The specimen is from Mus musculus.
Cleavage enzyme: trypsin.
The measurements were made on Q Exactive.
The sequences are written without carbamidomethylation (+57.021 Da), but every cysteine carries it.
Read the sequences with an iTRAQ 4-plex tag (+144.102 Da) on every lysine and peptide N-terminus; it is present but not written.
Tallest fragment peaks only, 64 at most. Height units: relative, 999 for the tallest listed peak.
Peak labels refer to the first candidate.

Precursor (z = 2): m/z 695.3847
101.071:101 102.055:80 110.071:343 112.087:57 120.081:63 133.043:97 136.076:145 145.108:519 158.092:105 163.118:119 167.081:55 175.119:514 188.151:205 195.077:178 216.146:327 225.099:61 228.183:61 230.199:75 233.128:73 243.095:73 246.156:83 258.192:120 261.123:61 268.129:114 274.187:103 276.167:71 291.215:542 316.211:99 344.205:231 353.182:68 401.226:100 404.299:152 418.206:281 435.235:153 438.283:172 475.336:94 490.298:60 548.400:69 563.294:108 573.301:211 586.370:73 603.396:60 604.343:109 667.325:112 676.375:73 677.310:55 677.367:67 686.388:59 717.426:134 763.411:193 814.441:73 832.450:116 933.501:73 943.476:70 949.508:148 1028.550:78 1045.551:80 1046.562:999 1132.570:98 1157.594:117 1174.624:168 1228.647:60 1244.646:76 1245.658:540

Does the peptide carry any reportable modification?
No modifications to list.

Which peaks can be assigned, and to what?
y1 at 175.119, y3 at 435.235, y5 at 563.294, y6 at 676.375, y7 at 763.411, y9 at 949.508, y10 at 1046.562, y11 at 1174.624, b1 at 216.146, b2 at 344.205, y1-NH3 at 158.092, y3-NH3 at 418.206, y10-H2O at 1028.550, y11-NH3 at 1157.594, a1 at 188.151, a2 at 316.211, int. PY-CO at 233.128, int. PY at 261.123, imm Q at 101.071, imm R-NH3 at 112.087, imm Y at 136.076, cleaved tag at 145.108

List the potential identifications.
AQPSVSLGAPYR
Chance of being right: 0.99
Could also be: nothing close

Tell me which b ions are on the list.
b1 and b2.

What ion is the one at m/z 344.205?
The peak at m/z 344.205 is assigned to b2, which represents the first 2 residues (AQ), charge 1+.

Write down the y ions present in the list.
y1, y3, y5, y6, y7, y9, y10 and y11.

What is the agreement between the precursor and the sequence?
Calculation gives m/z 695.3840, hence an error of +1.0 ppm.